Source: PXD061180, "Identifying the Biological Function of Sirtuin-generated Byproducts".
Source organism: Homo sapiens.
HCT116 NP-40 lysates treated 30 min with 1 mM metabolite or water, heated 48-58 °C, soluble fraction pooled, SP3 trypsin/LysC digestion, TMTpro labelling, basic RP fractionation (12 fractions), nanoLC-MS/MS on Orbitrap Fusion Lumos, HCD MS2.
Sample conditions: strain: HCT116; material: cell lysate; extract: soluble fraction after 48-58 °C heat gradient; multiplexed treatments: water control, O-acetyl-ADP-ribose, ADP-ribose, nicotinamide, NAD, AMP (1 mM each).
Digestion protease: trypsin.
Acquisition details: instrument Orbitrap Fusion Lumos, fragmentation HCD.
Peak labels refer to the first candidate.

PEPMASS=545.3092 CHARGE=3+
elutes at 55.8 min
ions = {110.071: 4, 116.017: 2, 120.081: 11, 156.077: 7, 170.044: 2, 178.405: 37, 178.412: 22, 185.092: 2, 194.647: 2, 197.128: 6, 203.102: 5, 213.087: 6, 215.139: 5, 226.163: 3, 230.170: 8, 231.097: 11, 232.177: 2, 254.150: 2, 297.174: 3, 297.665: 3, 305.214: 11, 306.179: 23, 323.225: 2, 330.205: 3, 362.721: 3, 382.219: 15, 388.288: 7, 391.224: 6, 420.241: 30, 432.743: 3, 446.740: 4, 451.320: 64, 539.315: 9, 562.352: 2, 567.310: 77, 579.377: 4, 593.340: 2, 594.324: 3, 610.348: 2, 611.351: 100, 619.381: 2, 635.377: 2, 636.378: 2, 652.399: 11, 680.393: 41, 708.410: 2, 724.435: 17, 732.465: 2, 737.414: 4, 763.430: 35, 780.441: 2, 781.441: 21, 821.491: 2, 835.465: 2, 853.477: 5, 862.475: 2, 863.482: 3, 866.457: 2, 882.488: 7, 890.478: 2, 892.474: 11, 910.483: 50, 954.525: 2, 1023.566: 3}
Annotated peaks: y1 at 451.320; y1 2+ at 226.163; y2 at 611.351; y2 2+ at 306.179; y3 at 724.435; y3 2+ at 362.721; y4 at 853.477; y5 at 954.525; b1 at 420.241; b2 at 567.310; b3 at 680.393; b4 at 781.441; b5 at 910.483; b6 at 1023.566; y2-H2O at 593.340; y2-NH3 at 594.324; y2-NH3 2+ at 297.665; y4-H2O at 835.465; b4-H2O at 763.430; b5-H2O at 892.474; a3 at 652.399; a5 at 882.488; int. IT-H2O at 197.128; int. TE-CO at 203.102; int. TE-H2O at 213.087; int. IT at 215.139; int. TE at 231.097; imm F at 120.081; whole tag at 305.214
Leading candidate: [+304.2071]-DFITEIC[+57.0215]K[+304.2071]
Assignment confidence: confident
Alternative assignments: n/a
Elemental formula: C61[13C]14H122N12[15N]4O21S; Mass error: +0.9 ppm; Backbone bonds with an ion: 7 of 7; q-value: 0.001; Species: Homo sapiens; Order not shown by the fragments: none